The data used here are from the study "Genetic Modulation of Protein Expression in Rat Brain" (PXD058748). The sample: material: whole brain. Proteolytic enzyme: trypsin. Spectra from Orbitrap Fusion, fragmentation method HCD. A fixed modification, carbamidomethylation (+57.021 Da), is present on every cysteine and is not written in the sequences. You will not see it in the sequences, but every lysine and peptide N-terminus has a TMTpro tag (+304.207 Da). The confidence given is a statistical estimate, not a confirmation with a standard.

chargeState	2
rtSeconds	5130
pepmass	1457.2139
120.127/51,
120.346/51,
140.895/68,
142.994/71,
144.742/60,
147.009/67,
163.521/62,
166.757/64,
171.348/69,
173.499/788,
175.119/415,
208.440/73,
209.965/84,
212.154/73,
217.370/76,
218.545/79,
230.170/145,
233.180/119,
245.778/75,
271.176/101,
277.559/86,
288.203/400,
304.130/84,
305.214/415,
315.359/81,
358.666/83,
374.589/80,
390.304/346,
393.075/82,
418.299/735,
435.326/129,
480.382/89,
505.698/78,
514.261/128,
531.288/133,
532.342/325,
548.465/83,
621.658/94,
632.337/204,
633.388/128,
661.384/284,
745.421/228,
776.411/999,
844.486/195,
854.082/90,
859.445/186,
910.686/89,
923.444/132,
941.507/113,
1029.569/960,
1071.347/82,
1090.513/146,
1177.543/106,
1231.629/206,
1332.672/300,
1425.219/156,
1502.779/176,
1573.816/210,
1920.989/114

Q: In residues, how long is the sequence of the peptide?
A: 24 residues in total.

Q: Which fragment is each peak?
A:
b4	776.411
y9	1029.569
b1	418.299
y1	175.119
whole tag	305.214
y2	288.203
a1	390.304
b2	532.342
y12	1332.672
b3	661.384
y6	745.421
y15	1573.816
y11	1231.629
y5	632.337
y7	844.486
b5-64	859.445
y14	1502.779
precursor-64^2	1425.219
b7-64	1090.513
y4	531.288
b5	923.444
y4-17	514.261
a3	633.388
y8-17	941.507
b8-64	1177.543
y2-17	271.176

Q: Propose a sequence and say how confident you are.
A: LNEDM(ox)ACSVAGITSDANVLTNELR [99%]

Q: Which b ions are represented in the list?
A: b1, b2, b3, b4 and b5.

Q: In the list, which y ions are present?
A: y1, y2, y4, y5, y6, y7, y9, y11, y12, y14 and y15.

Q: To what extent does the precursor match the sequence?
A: Against the calculated m/z of 1457.2163, the error is -1.6 ppm.

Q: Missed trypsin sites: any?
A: Zero.